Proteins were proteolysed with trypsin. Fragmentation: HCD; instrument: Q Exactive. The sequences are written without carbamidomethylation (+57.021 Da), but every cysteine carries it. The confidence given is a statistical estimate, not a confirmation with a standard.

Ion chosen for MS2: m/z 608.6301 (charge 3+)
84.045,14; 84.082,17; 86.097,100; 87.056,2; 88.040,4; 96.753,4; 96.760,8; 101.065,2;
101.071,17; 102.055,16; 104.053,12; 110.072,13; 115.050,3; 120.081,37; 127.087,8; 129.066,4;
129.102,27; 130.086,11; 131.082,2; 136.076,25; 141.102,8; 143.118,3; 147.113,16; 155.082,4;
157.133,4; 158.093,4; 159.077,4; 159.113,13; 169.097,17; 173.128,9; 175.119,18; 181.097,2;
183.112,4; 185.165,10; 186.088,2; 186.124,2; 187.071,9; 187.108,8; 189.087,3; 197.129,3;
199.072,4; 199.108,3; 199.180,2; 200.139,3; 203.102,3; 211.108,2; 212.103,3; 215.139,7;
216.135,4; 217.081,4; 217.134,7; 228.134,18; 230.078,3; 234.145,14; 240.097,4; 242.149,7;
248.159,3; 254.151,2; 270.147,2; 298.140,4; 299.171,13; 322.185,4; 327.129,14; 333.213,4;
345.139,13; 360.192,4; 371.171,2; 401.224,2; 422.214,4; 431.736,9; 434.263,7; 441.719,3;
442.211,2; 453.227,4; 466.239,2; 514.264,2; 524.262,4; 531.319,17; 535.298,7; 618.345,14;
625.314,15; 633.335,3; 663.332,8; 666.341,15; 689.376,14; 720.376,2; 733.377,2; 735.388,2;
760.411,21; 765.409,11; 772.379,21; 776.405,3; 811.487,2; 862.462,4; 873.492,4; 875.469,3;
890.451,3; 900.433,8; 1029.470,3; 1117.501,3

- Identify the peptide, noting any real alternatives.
  INAFTEGGDGPFSPTVSK - very strong

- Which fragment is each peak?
  86.097 imm L/I, 120.081 imm F, 129.102 y1-H2O, 228.134 b2, 531.319 y5, 84.082 imm K-NH3, 147.113 y1, 102.055 imm E, 234.145 y2, 618.345 y6, 84.045 imm E-H2O, 327.129 internal GDGP, 299.171 b3, 345.139 internal TEGG, 765.409 y7, 130.086 y1-NH3, 431.736 y8++, 434.263 y4, 88.040 imm D, 333.213 y3, 862.462 y8, 216.135 y2-H2O, 230.078 internal GGD, 200.139 a2, 87.056 imm N, 211.108 b2-NH3
Looks chimeric with: VSEQFTAMFR (2+), giving 175.119 y1, 187.108 b2, 322.185 y2, 453.227 y3, 524.262 y4, 625.314 y5, 772.379 y6, 900.433 y7